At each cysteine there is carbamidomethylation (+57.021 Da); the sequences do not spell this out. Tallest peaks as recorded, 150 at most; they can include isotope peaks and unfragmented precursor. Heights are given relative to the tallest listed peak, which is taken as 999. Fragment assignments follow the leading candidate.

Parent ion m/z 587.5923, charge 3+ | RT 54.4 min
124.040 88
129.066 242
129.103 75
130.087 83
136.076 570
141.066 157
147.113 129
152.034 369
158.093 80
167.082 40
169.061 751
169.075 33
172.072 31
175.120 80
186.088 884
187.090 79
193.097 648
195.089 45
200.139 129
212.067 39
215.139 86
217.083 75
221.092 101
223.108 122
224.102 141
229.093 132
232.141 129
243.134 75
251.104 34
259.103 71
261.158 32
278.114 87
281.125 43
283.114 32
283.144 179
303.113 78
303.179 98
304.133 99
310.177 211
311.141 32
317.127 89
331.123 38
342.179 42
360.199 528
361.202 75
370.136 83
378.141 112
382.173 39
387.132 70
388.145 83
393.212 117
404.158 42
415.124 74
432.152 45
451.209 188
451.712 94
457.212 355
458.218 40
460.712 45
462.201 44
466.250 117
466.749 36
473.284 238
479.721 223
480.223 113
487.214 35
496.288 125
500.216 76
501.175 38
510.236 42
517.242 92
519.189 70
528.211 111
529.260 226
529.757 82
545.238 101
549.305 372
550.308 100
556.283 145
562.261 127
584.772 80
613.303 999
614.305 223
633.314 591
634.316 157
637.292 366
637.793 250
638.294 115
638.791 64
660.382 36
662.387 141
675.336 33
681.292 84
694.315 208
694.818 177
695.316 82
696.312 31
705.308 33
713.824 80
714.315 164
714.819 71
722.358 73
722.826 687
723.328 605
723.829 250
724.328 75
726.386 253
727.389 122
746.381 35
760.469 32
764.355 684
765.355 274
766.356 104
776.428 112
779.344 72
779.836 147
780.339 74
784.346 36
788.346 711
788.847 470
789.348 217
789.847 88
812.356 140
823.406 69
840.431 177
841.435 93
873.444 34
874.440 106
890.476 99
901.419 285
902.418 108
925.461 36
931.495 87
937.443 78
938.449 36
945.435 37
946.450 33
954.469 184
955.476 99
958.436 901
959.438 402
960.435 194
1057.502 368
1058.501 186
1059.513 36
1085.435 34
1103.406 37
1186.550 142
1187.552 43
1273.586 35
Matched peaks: 175.120 -> y1 +R | 232.141 -> y2 +G | 303.179 -> y3 +A | 360.199 -> y4 +G | 473.284 -> y5 +I | 633.314 -> y6 +C | 764.355 -> y7 +M | 901.419 -> y8 +H | 451.209 -> y8(2+) | 958.436 -> y9 +G | 479.721 -> y9(2+) | 1057.502 -> y10 +V | 529.260 -> y10(2+) | 1186.550 -> y11 +E | 1273.586 -> y12 +S | 637.292 -> y12(2+) | 694.315 -> y13(2+) +N | 722.826 -> y14(2+) +G | 788.346 -> y15(2+) +M | 186.088 -> b2 +GQ | 317.127 -> b3 +M | 584.772 -> y11-18(2+) | 713.824 -> y14-18(2+) | 714.315 -> y14-17(2+) | 779.344 -> y15-18(2+) | 779.836 -> y15-17(2+) | 169.061 -> b2-17 | 158.093 -> a2 | 129.066 -> int. GA | 172.072 -> int. GN | 195.089 -> int. GH | 217.083 -> int. SE | 259.103 -> int. GNS | 303.113 -> int. MGN | 331.123 -> int. NSE | 388.145 -> int. GNSE | 187.090 -> b2 M+1 | 361.202 -> y4 M+1 | 451.712 -> y8(2+) M+1 | 480.223 -> y9(2+) M+1 | 529.757 -> y10(2+) M+1 | 634.316 -> y6 M+1 | 637.793 -> y12(2+) M+1 | 638.294 -> y12(2+) M+2 | 638.791 -> y12(2+) M+3 | 694.818 -> y13(2+) M+1 | 695.316 -> y13(2+) M+2 | 714.819 -> y14-17(2+) M+1 | 723.328 -> y14(2+) M+1 | 723.829 -> y14(2+) M+2 | 724.328 -> y14(2+) M+3 | 765.355 -> y7 M+1 | 766.356 -> y7 M+2 | 780.339 -> y15-17(2+) M+1 | 788.847 -> y15(2+) M+1 | 789.348 -> y15(2+) M+2 | 789.847 -> y15(2+) M+3 | 902.418 -> y8 M+1 | 959.438 -> y9 M+1 | 960.435 -> y9 M+2 | 1058.501 -> y10 M+1 | 1059.513 -> y10 M+2 | 1187.552 -> y11 M+1
Rank 1: GQMGNSEVGHMCIGAGR (0.99)
Mods: only the fixed ones | Chemical formula: C68H113N25O24S3 | Monoisotopic mass: 1759.7552 Da | Precursor error: -0.1 ppm | Share of listed intensity explained: 58% | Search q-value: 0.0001 | Taxon: Helicobacter pylori | Neutral mass: 1759.755 Da
Looks chimeric with: GYNNLGVM(+15.99)YK (2+, m/z 587.78): 147.113 -> y1 | 221.092 -> b2 | 310.177 -> y2 | 457.212 -> y3 | 556.283 -> y4 | 562.261 -> b5 | 613.303 -> y5 | 726.386 -> y6 | 840.431 -> y7 | 954.469 -> y8

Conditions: Sample conditions: organism: Helicobacter pylori. Protein cleavage by trypsin.